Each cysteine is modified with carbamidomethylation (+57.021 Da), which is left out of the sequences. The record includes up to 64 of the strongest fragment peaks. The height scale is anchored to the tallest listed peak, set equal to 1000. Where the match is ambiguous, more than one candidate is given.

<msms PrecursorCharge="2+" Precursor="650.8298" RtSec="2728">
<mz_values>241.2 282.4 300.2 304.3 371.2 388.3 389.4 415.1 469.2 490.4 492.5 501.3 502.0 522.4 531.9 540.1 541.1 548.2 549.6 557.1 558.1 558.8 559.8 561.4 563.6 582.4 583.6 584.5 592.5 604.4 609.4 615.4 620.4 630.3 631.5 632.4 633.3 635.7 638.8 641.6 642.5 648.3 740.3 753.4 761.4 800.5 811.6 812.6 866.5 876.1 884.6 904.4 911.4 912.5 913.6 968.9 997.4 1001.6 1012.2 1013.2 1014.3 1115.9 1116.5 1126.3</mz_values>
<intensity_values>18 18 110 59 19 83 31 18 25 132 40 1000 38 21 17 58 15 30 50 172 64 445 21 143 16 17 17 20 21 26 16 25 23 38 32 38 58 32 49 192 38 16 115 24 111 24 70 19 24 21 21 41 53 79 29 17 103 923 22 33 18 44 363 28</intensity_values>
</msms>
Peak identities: 501.3 (y8++), 1001.6 (y8), 558.8 (y9++), 1116.5 (y9), 641.6 (p-H2O++), 561.4 (y4), 490.4 (y3), 740.3 (b7), 761.4 (y6), 300.2 (b3), 997.4 (b9), 811.6 (b8), 304.3 (y2), 904.4 (y7), 630.3 (y5-H2O), 615.4 (y10++), 522.4 (b5-H2O), 812.6 (b8 M+1)
Interpretation: ALDPE[Methyl]LSAWER
Confidence: 0.90
Modified residues: methylation on E5; Molecular formula: C58H89N15O19; Calculated mass: 1299.6459 Da; Precursor error: -0.7 ppm; Explained intensity: 71%; Cleavages seen: 8 of 10; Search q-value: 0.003

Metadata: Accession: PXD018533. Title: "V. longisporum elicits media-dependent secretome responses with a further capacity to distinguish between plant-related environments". The origin of the sample is Verticillium longisporum. Experimental condition: strain: Vl43; material: culture supernatant (exoproteome); medium: simulated xylem medium; time: 4 days in test medium after 4 days pre-culture. Digestion protease: trypsin. Which instrument and fragmentation? LTQ Orbitrap Velos and CID. Expect fragment mass errors of up to 0.5 m/z.